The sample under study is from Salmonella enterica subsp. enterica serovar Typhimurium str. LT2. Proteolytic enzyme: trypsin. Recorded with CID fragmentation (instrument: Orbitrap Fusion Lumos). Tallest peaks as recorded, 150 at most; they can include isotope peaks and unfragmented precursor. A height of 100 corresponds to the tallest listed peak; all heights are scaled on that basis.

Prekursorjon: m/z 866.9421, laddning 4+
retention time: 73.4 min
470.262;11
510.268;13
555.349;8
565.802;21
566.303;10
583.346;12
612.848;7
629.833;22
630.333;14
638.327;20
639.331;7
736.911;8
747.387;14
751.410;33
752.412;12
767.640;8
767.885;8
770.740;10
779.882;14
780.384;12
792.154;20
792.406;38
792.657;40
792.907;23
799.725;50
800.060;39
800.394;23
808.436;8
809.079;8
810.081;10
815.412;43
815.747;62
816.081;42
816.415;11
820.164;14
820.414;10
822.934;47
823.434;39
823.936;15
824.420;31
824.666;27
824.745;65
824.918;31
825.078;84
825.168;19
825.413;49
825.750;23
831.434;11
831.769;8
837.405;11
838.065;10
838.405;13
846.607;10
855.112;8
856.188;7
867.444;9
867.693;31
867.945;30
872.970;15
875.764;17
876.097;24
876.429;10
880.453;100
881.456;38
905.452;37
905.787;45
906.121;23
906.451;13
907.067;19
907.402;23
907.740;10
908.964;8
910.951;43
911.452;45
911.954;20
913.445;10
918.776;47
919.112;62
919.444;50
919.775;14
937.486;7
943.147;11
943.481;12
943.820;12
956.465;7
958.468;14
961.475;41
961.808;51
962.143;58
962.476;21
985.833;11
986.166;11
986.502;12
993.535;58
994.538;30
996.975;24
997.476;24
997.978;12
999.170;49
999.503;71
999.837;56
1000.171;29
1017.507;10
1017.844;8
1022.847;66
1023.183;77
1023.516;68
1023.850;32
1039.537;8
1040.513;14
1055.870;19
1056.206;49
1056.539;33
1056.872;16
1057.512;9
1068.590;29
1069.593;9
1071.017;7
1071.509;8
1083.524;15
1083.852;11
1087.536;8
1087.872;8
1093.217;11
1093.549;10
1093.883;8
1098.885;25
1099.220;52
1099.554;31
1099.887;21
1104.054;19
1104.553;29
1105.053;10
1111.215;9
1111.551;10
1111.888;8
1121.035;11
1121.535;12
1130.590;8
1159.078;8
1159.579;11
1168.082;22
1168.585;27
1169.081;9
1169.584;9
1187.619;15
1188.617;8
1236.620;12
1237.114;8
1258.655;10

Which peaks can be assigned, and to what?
{"510.27": "y4", "638.33": "y5", "751.41": "y6", "880.45": "y7", "993.54": "y8", "1130.59": "y9", "565.80": "y9^2", "1187.62": "y10", "1258.66": "y11", "629.83": "y11^2", "779.88": "y14^2", "910.95": "y16^2", "996.98": "y18^2", "1121.04": "y20^2", "799.73": "y21^3", "838.07": "y22^3", "875.76": "y23^3", "918.78": "y24^3", "961.48": "y25^3", "999.17": "y26^3", "1022.85": "y27^3", "1055.87": "y28^3", "792.15": "y28^4", "1098.89": "y29^3", "824.42": "y29^4", "470.26": "b5", "583.35": "b6", "1068.59": "b10", "612.85": "b11^2", "736.91": "b13^2", "822.93": "b15^2", "1039.54": "b19^2", "1104.05": "b20^2", "1168.08": "b22^2", "1236.62": "b23^2", "824.75": "b23^3", "905.45": "b25^3", "943.15": "b26^3", "985.83": "b27^3", "1159.08": "b22-H2O^2", "555.35": "a6", "566.30": "y9^2+i", "630.33": "y11^2+i", "639.33": "y5+i", "752.41": "y6+i", "780.38": "y14^2+i", "792.41": "y28^4+i", "792.66": "y28^4+2i", "792.91": "y28^4+3i", "800.06": "y21^3+i", "800.39": "y21^3+2i", "823.43": "b15^2+i", "823.94": "b15^2+2i", "824.67": "y29^4+i", "824.92": "y29^4+2i", "825.08": "b23^3+i", "825.17": "y29^4+3i", "825.41": "b23^3+2i", "825.75": "b23^3+3i", "838.41": "y22^3+i", "876.10": "y23^3+i", "876.43": "y23^3+2i", "881.46": "y7+i", "905.79": "b25^3+i", "906.12": "b25^3+2i", "906.45": "b25^3+3i", "911.45": "y16^2+i", "911.95": "y16^2+2i", "919.11": "y24^3+i", "919.44": "y24^3+2i", "919.78": "y24^3+3i", "943.48": "b26^3+i", "943.82": "b26^3+2i", "961.81": "y25^3+i", "962.14": "y25^3+2i", "962.48": "y25^3+3i", "986.17": "b27^3+i", "986.50": "b27^3+2i", "994.54": "y8+i", "997.48": "y18^2+i", "997.98": "y18^2+2i", "999.50": "y26^3+i", "999.84": "y26^3+2i", "1000.17": "y26^3+3i", "1023.18": "y27^3+i", "1023.52": "y27^3+2i", "1023.85": "y27^3+3i", "1056.21": "y28^3+i", "1056.54": "y28^3+2i", "1056.87": "y28^3+3i", "1069.59": "b10+i", "1099.22": "y29^3+i", "1099.55": "y29^3+2i", "1099.89": "y29^3+3i", "1104.55": "b20^2+i", "1105.05": "b20^2+2i", "1121.54": "y20^2+i", "1159.58": "b22-H2O^2+i", "1168.59": "b22^2+i", "1169.08": "b22^2+2i", "1169.58": "b22^2+3i", "1188.62": "y10+i", "1237.11": "b23^2+i"}

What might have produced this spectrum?
GIEVALKELDRTFGDVYGNEAGHIELQYTAR - confident